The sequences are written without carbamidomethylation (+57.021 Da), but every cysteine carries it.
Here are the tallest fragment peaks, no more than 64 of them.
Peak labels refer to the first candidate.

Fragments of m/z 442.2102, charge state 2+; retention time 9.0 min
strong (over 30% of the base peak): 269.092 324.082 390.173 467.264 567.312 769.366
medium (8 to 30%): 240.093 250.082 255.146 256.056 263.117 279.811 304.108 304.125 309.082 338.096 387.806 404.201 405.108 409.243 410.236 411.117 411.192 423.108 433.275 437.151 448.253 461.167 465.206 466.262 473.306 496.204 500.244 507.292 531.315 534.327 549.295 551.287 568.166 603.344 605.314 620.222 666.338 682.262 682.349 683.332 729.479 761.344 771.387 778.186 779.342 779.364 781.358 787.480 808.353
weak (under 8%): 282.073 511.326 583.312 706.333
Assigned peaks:
| m/z | ion |
|---|---|
| 409.243 | y_3 +YVK |
| 466.262 | y_4 +G |
| 567.312 | y_5 +T |
| 682.349 | y_6 +D |
| 769.366 | y_7 +S |
| 448.253 | y_4-H2O |
| 549.295 | y_5-H2O |
| 620.222 | b_6-H2O |
Rank 1: NSDTGYVK
Confidence in the match: very strong
Modifications: none; Molecular formula: C37H58N10O15; Monoisotopic mass: 882.4083 Da; Precursor mass error: -2.8 ppm; Matched intensity: 23%; Bonds covered: 5 of 7; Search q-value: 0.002; Protein: DCC-interacting protein 13-beta (Appl2, B4F779); Position in protein: 419-426; Measured neutral mass: 882.406 Da; Order taken from the database: Y6-K8

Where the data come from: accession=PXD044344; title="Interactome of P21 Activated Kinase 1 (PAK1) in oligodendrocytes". Sample origin: Rattus norvegicus. RIPA lysates of primary rat oligodendrocytes (4 days in vitro); anti-PAK1 immunoprecipitation on protein A/G magnetic beads; short SDS-PAGE, in-gel trypsin digestion, C18 StageTips; nanoElute C18 (Aurora 25 cm) on timsTOF Pro, DDA-PASEF. Sample conditions: material: primary oligodendrocyte culture cells; treatment: anti-PAK1 immunoprecipitation; time: 4 days in vitro; extract: PAK1 immunoprecipitate, in-gel trypsin digest. The protease used was trypsin. The peptides were measured on timsTOF Pro.